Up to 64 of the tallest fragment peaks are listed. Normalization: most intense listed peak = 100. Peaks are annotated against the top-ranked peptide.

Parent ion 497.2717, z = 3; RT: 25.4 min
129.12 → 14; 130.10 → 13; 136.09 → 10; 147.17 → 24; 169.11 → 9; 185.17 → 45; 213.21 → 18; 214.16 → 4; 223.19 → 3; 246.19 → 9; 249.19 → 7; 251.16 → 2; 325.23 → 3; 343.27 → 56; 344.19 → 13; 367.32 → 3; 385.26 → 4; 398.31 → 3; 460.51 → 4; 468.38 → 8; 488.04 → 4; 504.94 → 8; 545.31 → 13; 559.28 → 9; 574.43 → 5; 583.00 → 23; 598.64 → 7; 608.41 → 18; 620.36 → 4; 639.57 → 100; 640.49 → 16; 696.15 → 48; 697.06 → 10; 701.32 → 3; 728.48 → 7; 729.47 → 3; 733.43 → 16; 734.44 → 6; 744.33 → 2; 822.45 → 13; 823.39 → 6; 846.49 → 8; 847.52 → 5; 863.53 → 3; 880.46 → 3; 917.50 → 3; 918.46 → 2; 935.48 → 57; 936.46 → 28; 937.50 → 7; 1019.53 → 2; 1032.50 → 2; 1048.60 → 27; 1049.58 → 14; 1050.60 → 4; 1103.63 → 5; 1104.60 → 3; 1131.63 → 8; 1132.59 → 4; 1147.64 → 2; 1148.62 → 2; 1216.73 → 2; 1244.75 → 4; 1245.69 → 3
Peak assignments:
y1 147.17
y2 246.19
y3 343.27
y5 545.31
y8 880.46
y10^2+ 583.00
y11^2+ 639.57
y12^2+ 696.15
b2 213.21
b9 1032.50
b10 1147.64
b11 1244.75
y1-H2O 129.12
y9-NH3 1019.53
a2 185.17
imm. Y 136.09
b10 isotope 1148.62
b11 isotope 1245.69
Potential peptides:
1. VLIQRGYDSDPVK (0.99)
PTMs: none
Chemical formula: C66H108N18O21
Error: -0.2 ppm
Explained intensity: 49%
Cleavages seen: 9 of 12
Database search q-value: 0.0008
Measured neutral mass: 1488.793 Da
Order taken from the database: Q4-R5, G6-D8

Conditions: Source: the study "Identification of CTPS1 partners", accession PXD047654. Biological source: Homo sapiens. The study asks which proteins associate with the CTP synthetase CTPS1. GFP-tagged CTPS1 or GFP alone was stably expressed in CTPS1-knockout HEK293T cells and pulled down with anti-GFP beads for interactor identification by LC-MS/MS, with four independent samples per bait. Sample details: strain: HEK293T; material: cells; extract: GFP-Trap immunoprecipitate, on-bead tryptic digest. Enzyme: trypsin. MS instrument: Orbitrap Fusion | fragmentation: HCD. Low-resolution MS/MS; allow 0.5 m/z on fragment masses.